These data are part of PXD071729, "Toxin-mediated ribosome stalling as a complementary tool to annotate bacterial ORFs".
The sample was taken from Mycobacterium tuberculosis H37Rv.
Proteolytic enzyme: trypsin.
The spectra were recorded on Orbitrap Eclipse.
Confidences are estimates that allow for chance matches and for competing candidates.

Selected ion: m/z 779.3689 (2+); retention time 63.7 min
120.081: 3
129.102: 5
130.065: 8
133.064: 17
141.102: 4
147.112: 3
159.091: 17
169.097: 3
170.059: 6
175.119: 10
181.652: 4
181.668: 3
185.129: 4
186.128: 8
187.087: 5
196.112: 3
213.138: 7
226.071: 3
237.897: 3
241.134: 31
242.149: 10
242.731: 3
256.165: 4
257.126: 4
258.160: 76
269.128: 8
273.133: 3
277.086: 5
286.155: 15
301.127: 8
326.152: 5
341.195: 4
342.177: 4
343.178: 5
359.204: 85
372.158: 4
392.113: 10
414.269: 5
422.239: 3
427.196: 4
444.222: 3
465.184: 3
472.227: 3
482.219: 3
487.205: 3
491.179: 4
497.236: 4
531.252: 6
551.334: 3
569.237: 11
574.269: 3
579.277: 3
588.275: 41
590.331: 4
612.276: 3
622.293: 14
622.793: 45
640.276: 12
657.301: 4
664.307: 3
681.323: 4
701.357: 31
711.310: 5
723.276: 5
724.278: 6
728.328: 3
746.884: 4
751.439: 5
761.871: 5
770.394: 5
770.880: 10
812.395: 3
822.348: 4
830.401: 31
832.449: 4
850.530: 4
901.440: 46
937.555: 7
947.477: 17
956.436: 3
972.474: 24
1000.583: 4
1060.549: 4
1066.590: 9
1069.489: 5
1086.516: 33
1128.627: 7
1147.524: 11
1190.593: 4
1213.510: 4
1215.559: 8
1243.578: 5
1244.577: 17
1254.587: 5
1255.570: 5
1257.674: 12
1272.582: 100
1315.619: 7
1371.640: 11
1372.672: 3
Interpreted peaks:
175.12: y1
359.20: y3
531.25: y5
588.28: y6
701.36: y7
830.40: y8
901.44: y9
972.47: y10
1086.52: y11
1215.56: y12
1272.58: y13
1371.64: y14
286.16: b2
343.18: b3
657.30: b6
341.20: y3-H2O
342.18: y3-NH3
812.40: y8-H2O
1069.49: y11-NH3
569.24: b5-NH3
640.28: b6-NH3
711.31: b7-NH3
258.16: a2
257.13: internal NAA
159.09: Imm-W
Top candidate: WVGENAAELGGDPSR
Assignment confidence: 0.99
Runners-up: none found
Mods: none; Molecular formula: C66H100N20O24; Precursor error: +0.8 ppm; Bonds covered: 12 of 14; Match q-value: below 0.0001; Taxon: Mycobacterium tuberculosis; Residues the ladder does not order: G11-D12, P13-S14